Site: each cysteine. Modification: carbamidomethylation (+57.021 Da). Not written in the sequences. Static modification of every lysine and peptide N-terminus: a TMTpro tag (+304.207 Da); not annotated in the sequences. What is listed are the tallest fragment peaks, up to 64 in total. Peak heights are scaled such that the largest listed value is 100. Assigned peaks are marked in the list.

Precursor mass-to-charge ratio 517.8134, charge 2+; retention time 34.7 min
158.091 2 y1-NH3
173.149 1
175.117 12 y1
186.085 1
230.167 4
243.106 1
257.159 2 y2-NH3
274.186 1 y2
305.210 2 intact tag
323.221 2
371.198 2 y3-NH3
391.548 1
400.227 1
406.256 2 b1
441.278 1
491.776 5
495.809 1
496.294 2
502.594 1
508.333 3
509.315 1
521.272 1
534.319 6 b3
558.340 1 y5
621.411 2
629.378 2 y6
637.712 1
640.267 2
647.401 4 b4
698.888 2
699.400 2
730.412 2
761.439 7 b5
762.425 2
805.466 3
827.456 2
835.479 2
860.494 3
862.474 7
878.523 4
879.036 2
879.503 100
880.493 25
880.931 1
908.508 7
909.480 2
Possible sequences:
  TAGINVR, probability 99%
Elemental formula: C38[13C]7H80N12[15N]2O13
Calculated mass: 1033.6205 Da
Share of listed intensity explained: 18%
Bonds covered: 6 of 6
Protein's organism: Homo sapiens

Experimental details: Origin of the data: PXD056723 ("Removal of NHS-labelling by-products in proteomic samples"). Species in the dataset: Homo sapiens and Bos taurus. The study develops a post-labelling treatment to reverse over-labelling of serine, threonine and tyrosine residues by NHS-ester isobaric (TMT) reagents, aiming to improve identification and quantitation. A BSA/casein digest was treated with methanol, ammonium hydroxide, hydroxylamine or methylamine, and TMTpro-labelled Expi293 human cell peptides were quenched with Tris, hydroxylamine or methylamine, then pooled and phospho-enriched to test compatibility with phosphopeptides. Sample conditions: strain: Expi293; material: cell line tryptic peptides; treatment: Tris quench. Protease for the digest: trypsin. MS2 spectra: HCD, acquired on Orbitrap Ascend.